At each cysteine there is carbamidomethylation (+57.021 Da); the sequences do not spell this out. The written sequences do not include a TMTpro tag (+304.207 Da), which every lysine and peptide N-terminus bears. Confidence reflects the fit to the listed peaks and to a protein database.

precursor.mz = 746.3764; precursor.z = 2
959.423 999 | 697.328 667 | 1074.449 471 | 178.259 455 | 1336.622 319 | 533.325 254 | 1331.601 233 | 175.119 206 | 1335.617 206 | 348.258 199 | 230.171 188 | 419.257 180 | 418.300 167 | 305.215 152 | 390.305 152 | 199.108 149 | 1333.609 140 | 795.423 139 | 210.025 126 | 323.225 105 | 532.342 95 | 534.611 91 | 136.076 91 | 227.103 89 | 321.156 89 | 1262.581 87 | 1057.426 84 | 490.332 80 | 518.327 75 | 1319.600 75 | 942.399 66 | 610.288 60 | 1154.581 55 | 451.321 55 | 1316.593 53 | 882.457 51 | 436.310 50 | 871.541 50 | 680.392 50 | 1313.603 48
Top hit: IN[+0.9840]FDSNSAYR
Reliability: confident
Formula: C59[13C]7H99N15[15N]2O22 | Calculated mass: 1490.7326 Da | Error: +3.8 ppm | Matched intensity: 54% | Backbone bonds with an ion: 7 of 9 | Protein match: Succinate--CoA ligase [ADP-forming] subunit beta, mitochondrial (Sucla2, Q9Z2I9) | Taxon: Mus musculus | Neutral mass: 1490.738 Da | Order taken from the database: N6-A8
Ion assignments:
- 175.119: y1
- 610.288: y5
- 697.328: y6
- 959.423: y8
- 1074.449: y9
- 418.300: b1
- 533.325: b2
- 680.392: b3
- 795.423: b4
- 882.457: b5
- 1154.581: b8
- 321.156: y2-NH3
- 942.399: y8-NH3
- 1057.426: y9-NH3
- 390.305: a1
- 136.076: imm. Y
- 305.215: whole tag

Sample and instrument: organism=Mus musculus. The sample: material: heart. The protease here was trypsin. Instrument: Orbitrap Fusion Lumos; fragmentation: HCD.